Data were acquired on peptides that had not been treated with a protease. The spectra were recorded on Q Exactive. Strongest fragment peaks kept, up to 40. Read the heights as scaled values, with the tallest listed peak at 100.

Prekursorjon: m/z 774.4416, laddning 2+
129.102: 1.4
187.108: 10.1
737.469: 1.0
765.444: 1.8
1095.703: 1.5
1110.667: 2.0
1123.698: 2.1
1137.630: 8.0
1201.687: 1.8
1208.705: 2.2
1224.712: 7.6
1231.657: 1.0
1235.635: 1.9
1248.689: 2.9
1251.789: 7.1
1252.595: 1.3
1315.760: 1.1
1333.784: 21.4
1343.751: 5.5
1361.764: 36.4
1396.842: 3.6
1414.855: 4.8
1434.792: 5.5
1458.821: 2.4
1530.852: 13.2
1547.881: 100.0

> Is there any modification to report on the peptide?
None.

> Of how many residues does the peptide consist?
It contains 13 residues.

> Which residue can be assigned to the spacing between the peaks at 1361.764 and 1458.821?
The interval measures 97.057 and matches proline (P), residue mass 97.053.

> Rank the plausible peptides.
LPEKLRPLYNHPA
Confidence: confident, 99%

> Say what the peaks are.
y2	187.108
y10	1208.705
y12	1434.792
b6	737.469
b9	1110.667
b10	1224.712
b11	1361.764
b12	1458.821
b11-18	1343.751
a11	1333.784
precursor-18^2+	765.444

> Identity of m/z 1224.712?
The signal at m/z 1224.712 is annotated b10: the first 10 residues (LPEKLRPLYN), charge 1+.

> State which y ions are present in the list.
y2, y10 and y12.